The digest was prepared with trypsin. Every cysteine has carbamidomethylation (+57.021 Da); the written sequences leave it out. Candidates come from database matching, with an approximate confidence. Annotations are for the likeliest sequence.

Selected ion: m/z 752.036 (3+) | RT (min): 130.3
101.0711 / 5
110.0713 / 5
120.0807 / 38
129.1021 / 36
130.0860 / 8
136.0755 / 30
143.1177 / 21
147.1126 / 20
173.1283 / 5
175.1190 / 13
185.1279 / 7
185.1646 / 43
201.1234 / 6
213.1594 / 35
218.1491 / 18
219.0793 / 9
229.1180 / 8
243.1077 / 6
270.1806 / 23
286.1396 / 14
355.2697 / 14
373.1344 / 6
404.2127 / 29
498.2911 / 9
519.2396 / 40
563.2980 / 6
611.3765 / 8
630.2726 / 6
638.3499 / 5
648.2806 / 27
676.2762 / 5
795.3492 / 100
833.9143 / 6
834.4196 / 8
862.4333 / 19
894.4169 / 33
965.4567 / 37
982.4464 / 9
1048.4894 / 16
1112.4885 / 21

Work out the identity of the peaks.
147.11,y1 +K
218.15,y2 +A
404.21,y4 +GE
519.24,y5 +N(deam)
648.28,y6 +E
795.35,y7 +F
894.42,y8 +V
1112.49,y10 +MS
213.16,b2 +VL
270.18,b3 +G
498.29,b5 +ID
611.38,b6 +L
129.10,y1-H2O
130.09,y1-NH3
201.12,y2-NH3
630.27,y6-H2O
185.16,a2
219.08,int. MS
229.12,int. ID
286.14,int. GID
373.13,int. N(deam)GEA
120.08,imm(F)

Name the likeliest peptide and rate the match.
* VLGIDLGTTNSAMSVFEN(deam)GEAK (very high, 99%)

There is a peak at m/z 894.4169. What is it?
m/z: 894.4169 | Ion: y8 | Description: the last 8 residues (VFENGEAK), charge 1+

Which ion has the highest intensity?
Ion y7 is the peak at m/z 795.3492: the last 7 residues (FENGEAK), charge 1+.